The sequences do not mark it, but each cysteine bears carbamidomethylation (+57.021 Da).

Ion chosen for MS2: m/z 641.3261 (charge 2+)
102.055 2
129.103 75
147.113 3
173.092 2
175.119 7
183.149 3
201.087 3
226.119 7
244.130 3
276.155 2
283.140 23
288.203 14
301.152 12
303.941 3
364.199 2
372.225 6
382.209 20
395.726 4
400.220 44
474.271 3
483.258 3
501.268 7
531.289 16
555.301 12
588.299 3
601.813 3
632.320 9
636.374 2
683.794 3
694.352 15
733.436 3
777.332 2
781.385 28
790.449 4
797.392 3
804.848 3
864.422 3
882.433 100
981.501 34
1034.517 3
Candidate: GDKVTSYGGELR
Probability correct: 99%
Mods: none
Formula: C54H88N16O20
Precursor error: +1.2 ppm
Explained intensity: 73%
Cleavages seen: 9 of 11
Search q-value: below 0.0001
Order not fixed by the main ion series: G1-D2, G9-E10
What each peak is: 175.119 -> y1 +R, 288.203 -> y2 +L, 474.271 -> y4 +GE, 531.289 -> y5 +G, 694.352 -> y6 +Y, 781.385 -> y7 +S, 882.433 -> y8 +T, 981.501 -> y9 +V, 555.301 -> y10^2 +K, 301.152 -> b3 +GDK, 400.220 -> b4 +V, 501.268 -> b5 +T, 588.299 -> b6 +S, 864.422 -> y8-H2O, 283.140 -> b3-H2O, 382.209 -> b4-H2O, 483.258 -> b5-H2O, 372.225 -> a4, 632.320 -> p-H2O^2, 244.130 -> internal DK, 102.055 -> immonium E

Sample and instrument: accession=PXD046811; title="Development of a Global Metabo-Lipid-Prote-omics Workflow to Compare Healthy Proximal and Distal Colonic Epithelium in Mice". Source species: Mus musculus. The sample: genotype: wild type; health: healthy. The peptides come from proteins digested with trypsin. Spectra from Q Exactive HF-X, fragmentation method HCD.